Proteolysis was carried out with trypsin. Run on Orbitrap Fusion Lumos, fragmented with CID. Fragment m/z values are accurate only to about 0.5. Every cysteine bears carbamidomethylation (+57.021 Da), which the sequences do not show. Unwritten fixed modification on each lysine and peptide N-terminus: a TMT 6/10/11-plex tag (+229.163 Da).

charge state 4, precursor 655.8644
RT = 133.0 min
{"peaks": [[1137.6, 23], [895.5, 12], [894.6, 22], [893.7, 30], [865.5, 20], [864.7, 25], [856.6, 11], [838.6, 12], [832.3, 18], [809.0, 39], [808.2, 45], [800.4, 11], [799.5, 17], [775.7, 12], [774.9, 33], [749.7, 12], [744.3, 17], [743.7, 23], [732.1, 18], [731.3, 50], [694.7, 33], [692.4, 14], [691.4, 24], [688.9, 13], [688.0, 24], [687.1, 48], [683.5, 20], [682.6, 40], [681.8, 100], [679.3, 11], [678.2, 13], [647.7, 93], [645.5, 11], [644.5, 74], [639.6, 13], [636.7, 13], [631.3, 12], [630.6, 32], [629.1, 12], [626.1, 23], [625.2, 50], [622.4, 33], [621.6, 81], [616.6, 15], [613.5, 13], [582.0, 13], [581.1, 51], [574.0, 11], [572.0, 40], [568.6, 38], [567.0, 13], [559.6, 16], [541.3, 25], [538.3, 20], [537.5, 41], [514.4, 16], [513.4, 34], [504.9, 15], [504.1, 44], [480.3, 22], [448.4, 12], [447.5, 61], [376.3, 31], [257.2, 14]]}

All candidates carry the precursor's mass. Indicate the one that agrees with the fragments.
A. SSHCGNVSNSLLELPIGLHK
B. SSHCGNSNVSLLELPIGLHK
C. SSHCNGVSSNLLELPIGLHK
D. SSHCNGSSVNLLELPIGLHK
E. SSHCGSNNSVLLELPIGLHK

Answer: E
Matches among the b and y ions: 18 for A, 21 for B, 17 for C, 18 for D and 23 for E.

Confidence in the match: almost certain
Labelled peaks:
681.8	y10(2+)
447.5	y6(2+)
581.1	b9(2+)
625.2	y9(2+)
731.3	y11(2+)
687.1	b11(2+)
808.2	b13(2+)
504.1	y7(2+)
537.5	b8(2+)
568.6	y8(2+)
513.4	y2
774.9	y12(2+)
630.6	b10(2+)
376.3	y1
893.7	y6
541.3	b3
864.7	b14(2+)
743.7	b12(2+)
894.6	y6 M+1
480.3	b7(2+)
514.4	y2 M+1
257.2	y2(2+)